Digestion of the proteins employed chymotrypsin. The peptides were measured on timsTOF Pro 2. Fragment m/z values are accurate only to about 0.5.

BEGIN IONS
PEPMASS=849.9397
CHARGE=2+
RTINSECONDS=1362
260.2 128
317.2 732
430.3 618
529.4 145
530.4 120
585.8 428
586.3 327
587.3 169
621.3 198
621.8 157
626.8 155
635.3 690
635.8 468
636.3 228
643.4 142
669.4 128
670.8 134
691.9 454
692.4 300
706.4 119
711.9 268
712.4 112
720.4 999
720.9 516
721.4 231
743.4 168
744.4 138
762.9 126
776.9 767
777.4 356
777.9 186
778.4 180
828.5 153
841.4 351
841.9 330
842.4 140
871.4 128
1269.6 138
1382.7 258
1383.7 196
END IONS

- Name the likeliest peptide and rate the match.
  SEEQLRQGQNVIGLQ
Certainty: near certain
Competing matches: none

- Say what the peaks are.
  y2	260.2
y3	317.2
y4	430.3
y5	529.4
y6	643.4
y8	828.5
b5	587.3
b6	743.4
b7	871.4
b10 2+	585.8
b11	1269.6
b11 2+	635.3
b12	1382.7
b12 2+	691.9
b13 2+	720.4
b14 2+	776.9
b12 iso1	1383.7